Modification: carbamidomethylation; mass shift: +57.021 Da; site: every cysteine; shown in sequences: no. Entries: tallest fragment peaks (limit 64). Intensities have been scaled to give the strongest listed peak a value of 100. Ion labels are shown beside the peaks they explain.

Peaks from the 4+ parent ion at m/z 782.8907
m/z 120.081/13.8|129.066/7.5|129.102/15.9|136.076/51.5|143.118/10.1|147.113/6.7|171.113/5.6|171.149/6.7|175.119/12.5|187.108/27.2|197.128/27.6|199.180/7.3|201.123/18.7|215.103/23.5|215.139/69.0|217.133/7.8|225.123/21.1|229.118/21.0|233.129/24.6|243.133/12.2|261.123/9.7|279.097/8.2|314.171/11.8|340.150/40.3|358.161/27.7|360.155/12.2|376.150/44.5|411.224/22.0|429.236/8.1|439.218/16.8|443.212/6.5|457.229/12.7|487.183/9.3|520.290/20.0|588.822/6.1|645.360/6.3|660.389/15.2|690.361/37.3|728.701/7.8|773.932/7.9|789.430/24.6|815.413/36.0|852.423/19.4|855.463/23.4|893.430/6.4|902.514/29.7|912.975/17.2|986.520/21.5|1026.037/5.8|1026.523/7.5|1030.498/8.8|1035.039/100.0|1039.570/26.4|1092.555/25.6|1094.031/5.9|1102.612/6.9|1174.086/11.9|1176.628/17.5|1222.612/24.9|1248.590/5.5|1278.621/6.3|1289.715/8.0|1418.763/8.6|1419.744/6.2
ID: unidentified
Neutral mass: 3127.534 Da

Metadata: Experimental condition: organism: Metallosphaera javensis and Candidatus Micrarchaeota ARM-1; material: whole cells; treatment: co-culture with symbiont ARM-1. Protease used: trypsin. Precursors were fragmented using HCD; instrument: Orbitrap Exploris 480.